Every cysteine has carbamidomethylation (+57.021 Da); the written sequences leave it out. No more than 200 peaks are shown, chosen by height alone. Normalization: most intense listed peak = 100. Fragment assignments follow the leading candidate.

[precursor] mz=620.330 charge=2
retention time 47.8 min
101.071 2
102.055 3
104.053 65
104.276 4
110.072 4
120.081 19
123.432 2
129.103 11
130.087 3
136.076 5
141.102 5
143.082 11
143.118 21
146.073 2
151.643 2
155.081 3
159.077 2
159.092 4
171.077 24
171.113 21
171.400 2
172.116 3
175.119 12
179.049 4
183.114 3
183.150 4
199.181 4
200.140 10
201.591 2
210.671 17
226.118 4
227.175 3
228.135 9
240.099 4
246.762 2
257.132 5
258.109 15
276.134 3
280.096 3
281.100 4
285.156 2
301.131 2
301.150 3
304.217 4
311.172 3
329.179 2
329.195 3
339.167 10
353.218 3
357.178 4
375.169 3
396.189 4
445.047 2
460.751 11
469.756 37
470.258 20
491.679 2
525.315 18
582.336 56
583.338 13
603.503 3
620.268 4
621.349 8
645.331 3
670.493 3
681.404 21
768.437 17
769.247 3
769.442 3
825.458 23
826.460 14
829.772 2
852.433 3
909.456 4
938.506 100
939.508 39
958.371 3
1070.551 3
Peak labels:
ion	m/z
immonium M	104.05
internal-P[+15.9949]G-CO	143.08
a2	143.12
internal-GP	155.08
internal-P[+15.9949]G	171.08
b2	171.11
b2 isotope	172.12
y1	175.12
internal-P[+15.9949]GS-H2O	240.10
internal-P[+15.9949]GS	258.11
internal-GSVG	301.15
internal-GPVG	311.17
y3	329.20
internal-VGPV	353.22
internal-P[+15.9949]GSV	357.18
y10-H2O^2	460.75
y10^2	469.76
y10^2 isotope	470.26
y5	525.32
y6	582.34
y6 isotope	583.34
y7	681.40
y8	768.44
y8 isotope	769.44
y9	825.46
y9 isotope	826.46
y10	938.51
y10 isotope	939.51
Peptide candidates: {"GLMP[+15.9949]GSVGPVGPR": 0.99}
Mods: oxidation on P4
Intensity explained: 72%
From protein: Collagen alpha-2(V) chain (COL5A2, P05997)
Organism: Homo sapiens
Observed mass: 1238.645 Da
Cleavage: one end was not made by the enzyme
Residues the ladder does not order: G1-L2, P9-V10, G11-P12

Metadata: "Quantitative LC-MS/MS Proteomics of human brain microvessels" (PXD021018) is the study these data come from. Sample origin: Homo sapiens. Sample details: material: brain microvessels; extract: tryptic peptides (FASP). The sample was digested using trypsin. Instrument used: Q Exactive HF. Fragmentation used: HCD.